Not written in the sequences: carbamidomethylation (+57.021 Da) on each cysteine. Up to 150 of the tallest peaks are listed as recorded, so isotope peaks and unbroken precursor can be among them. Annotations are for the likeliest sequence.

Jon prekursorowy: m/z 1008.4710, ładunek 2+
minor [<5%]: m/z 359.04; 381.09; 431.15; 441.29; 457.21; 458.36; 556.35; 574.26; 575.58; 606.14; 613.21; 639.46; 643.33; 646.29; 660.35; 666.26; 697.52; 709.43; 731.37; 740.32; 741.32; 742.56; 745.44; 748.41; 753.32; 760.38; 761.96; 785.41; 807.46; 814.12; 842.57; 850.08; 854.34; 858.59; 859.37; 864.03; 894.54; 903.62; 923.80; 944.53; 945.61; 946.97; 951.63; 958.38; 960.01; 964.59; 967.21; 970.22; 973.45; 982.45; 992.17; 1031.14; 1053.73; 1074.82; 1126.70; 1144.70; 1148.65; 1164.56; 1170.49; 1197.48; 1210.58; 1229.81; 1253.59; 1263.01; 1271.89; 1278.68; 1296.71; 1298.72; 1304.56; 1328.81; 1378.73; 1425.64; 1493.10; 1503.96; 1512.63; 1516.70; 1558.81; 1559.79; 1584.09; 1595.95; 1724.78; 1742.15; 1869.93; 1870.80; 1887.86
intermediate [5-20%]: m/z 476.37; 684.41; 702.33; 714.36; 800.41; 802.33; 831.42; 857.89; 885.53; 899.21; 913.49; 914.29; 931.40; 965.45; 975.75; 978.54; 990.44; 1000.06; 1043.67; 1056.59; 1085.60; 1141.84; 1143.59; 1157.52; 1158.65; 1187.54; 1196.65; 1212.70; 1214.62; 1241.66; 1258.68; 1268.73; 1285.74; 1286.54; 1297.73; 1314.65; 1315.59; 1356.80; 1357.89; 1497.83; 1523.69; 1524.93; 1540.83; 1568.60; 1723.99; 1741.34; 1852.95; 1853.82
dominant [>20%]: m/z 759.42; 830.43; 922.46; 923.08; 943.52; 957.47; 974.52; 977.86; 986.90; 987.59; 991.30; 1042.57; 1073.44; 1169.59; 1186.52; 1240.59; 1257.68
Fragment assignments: y4 (476.37), y6 +PE (702.33), y7 +G (759.42), y8 +A (830.43), y9 +L (943.52), y10 +V (1042.57), y11 +D (1157.52), y12 +Q (1285.74), y13 +A (1356.80), y15 +MA (1558.81), y16^2+ +R (857.89), y17^2+ +E (922.46), b5 (660.35), b6 +A (731.37), b8 +QD (974.52), b9 +V (1073.44), b10 +L (1186.52), b11 +A (1257.68), b12 +G (1314.65), b14 +PE (1540.83), b17 +AEE (1869.93), y6-H2O (684.41), y12-NH3 (1268.73), y17-H2O^2+ (913.49), b3-NH3 (441.29), b8-NH3 (957.47), b10-NH3 (1169.59), b11-NH3 (1240.59), b12-H2O (1296.71), b14-NH3 (1523.69), y7 isotope (760.38), y9 isotope (944.53), b8-NH3 isotope (958.38), y10 isotope (1043.67), b10-NH3 isotope (1170.49), b10 isotope (1187.54), b11-NH3 isotope (1241.66), b11 isotope (1258.68), b12 isotope (1315.59), y13 isotope (1357.89), y15 isotope (1559.79), b17 isotope (1870.80)
Likeliest peptide: (+43.01)-EERMAAQDVLAGPEAEEK
Est. probability: 0.85
Also possible: another sequence or form (0.15)
Molecular formula: C82H134N24O33S
Calculated monoisotopic mass: 2014.9266 Da
Explained intensity: 47%
Backbone bonds with an ion: 13 of 17
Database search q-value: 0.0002
Protein match: 6-phosphogluconate dehydrogenase, NAD(+)-dependent, decarboxylating (gntZ, P12013)
Location: 293-310
Taxon: Bacillus subtilis
Precursor neutral mass: 2014.927 Da
Stretches of unproven order: M4-A5, P13-E14, A15-E17

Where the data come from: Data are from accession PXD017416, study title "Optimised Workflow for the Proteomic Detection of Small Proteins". Sample source (organism): Bacillus subtilis subsp. subtilis str. 168. Digest: trypsin. The spectra were recorded with CID fragmentation. Low-resolution MS/MS; allow 0.5 m/z on fragment masses.